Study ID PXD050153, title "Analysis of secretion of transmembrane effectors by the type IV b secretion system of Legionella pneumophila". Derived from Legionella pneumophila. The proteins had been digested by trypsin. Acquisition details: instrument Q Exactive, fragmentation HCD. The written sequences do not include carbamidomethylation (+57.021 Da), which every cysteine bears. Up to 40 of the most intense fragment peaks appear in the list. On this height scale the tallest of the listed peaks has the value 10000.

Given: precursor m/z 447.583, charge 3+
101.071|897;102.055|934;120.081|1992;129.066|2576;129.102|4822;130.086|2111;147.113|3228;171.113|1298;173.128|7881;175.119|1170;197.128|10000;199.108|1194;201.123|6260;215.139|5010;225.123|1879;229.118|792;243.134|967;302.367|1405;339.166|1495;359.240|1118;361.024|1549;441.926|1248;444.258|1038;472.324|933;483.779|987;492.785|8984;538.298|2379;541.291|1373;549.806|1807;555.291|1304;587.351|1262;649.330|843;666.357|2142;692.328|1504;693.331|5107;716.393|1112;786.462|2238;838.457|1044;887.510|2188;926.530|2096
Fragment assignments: 147.113: y1; 786.462: y6; 887.510: y7; 444.258: y7 2+; 492.785: y8 2+; 549.806: y9 2+; 243.134: b2; 129.102: y1-H2O; 130.086: y1-NH3; 483.779: y8-H2O 2+; 541.291: y9-NH3 2+; 225.123: b2-H2O; 339.166: b3-H2O; 102.055: a1; 215.139: a2
Proposed peptide: EINPTWRPTVK
Assignment confidence: high, 99%
Modified residues: none
Molecular formula: C61H97N17O17
Monoisotopic mass: 1339.7248 Da
Intensity explained: 40%
Backbone bonds with an ion: 5 of 10
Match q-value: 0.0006
Residues whose order the peaks leave open: E1-I2, W6-V10